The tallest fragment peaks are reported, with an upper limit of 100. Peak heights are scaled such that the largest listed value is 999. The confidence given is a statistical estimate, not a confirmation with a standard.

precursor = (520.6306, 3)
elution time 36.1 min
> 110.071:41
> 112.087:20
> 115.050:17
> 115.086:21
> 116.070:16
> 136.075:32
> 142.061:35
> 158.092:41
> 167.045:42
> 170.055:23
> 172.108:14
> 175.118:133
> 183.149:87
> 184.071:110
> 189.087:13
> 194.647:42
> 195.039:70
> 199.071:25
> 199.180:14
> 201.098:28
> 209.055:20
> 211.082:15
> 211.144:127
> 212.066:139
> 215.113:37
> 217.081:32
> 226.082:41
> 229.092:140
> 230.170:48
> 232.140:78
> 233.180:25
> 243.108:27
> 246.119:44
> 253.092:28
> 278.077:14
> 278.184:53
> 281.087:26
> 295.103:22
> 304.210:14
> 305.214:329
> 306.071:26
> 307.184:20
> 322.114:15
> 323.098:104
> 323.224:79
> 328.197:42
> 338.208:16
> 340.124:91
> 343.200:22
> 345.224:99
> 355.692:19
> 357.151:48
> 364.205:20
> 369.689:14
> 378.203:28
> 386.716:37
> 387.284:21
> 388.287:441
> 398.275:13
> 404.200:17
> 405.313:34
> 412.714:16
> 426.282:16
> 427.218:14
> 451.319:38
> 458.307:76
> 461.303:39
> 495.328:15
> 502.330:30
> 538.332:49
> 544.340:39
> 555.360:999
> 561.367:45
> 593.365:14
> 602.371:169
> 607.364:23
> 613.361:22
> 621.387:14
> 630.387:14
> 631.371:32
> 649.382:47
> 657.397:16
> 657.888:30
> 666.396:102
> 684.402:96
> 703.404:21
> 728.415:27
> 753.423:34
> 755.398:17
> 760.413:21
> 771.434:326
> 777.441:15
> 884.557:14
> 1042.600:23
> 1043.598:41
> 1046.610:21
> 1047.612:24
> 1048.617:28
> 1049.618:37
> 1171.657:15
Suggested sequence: NNQK[+304.2071]SEPLIGR (almost certain)
Mods: a TMTpro tag on K4
Precursor error: -3.3 ppm
Share of listed intensity explained: 63%
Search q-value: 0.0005
Source protein: Fibronectin (FN1, P02751)
Organism: Homo sapiens
Precursor neutral mass: 1558.870 Da
Peak annotations: imm(R-NH3) at 112.087; y1-NH3 at 158.092; y1 at 175.118; int(PL-CO) at 183.149; int(SE-CO) at 189.087; int(SE-H2O) at 199.071; a2 at 201.098; b2-H2O at 211.082; int(PL) at 211.144; b2-NH3 at 212.066; y2-NH3 at 215.113; int(SE) at 217.081; b2 at 229.092; y2 at 232.140; int(NQ) at 243.108; y5++ at 278.184; cleaved tag at 305.214; y3-NH3 at 328.197; b3-NH3 at 340.124; y3 at 345.224; b3 at 357.151; b4-NH3++ at 386.716; int(SEPL) at 427.218; y4 at 458.307; y5-NH3 at 538.332; y5 at 555.360; int(QK[+304.2071]) at 561.367; y8-H2O++ at 593.365; y8++ at 602.371; int(K[+304.2071]SE-H2O) at 631.371; int(K[+304.2071]SE) at 649.382; y9-H2O++ at 657.397; y9-NH3++ at 657.888; y9++ at 666.396; y6 at 684.402; y7-H2O at 753.423; y7 at 771.434; int(QK[+304.2071]SE) at 777.441

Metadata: Sample source (organism): Homo sapiens. The proteins were cleaved with trypsin. Spectra were recorded on Orbitrap Exploris 480 using HCD fragmentation.